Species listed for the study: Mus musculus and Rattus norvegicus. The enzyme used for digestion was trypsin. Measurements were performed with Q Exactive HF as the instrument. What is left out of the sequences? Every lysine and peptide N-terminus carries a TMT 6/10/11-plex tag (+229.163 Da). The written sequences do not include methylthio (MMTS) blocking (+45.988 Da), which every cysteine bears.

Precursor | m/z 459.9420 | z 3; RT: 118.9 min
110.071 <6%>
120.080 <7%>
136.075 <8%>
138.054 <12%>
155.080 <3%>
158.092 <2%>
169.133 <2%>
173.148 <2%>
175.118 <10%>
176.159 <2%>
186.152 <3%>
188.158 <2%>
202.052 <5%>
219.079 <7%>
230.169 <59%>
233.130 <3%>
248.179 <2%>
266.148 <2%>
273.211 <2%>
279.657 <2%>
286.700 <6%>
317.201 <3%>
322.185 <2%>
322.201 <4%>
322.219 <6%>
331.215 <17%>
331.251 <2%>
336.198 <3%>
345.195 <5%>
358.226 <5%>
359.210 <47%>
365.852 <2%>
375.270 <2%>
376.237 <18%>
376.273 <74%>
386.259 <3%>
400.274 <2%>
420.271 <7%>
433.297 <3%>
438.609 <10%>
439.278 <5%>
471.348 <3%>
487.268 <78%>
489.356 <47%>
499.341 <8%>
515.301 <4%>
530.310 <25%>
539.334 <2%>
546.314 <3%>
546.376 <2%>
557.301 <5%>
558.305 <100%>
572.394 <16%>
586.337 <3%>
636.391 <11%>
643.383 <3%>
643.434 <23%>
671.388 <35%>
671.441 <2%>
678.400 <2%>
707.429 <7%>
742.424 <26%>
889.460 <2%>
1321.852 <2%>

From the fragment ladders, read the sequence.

The precursor's neutral mass is 1376.804 Da, given m/z 459.9420 and charge 3+.

y series, C-terminal residue first, counted from water plus a proton (19.018):
y1 376.273: +357.255 = K(+229.16)
y2 489.356: +113.083 = L/I
y3 636.391: +147.035 = M(+15.99)
y4 707.429: +71.038 = A
Between the last y ion and the whole peptide (MH+): 670.38 = a gap, not read here

b series from the N-terminal end, starting value H+ (1.007):
b1 359.210: +358.203 = E with the terminal +229.16
b2 487.268: +128.058 = Q
b3 558.305: +71.037 = A
b4 671.388: +113.083 = L/I
b5 742.424: +71.036 = A
b6 889.460: +147.036 = M(+15.99)
How far from the last b ion to MH+ minus water? 470.34 = possibly K(+229.16) + L/I

The matching peptide is EQAIAM(ox)LK; 1376.810 Da is its calculated mass. The steps do not tell L from I, so the letters chosen there are not shown by the ladders.

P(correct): 99%
Ions assigned: y1 at 376.273, y2 at 489.356, y3 at 636.391, y4 at 707.429, b1 at 359.210, b2 at 487.268, b3 at 558.305, b4 at 671.388, b5 at 742.424, b6 at 889.460, y2-H2O at 471.348, y3-CH4SO at 572.394, y4-CH4SO at 643.434, a1 at 331.215, a3 at 530.310, parent-CH4SO+++ at 438.609, internal-AM(ox) at 219.079, cleaved tag at 230.169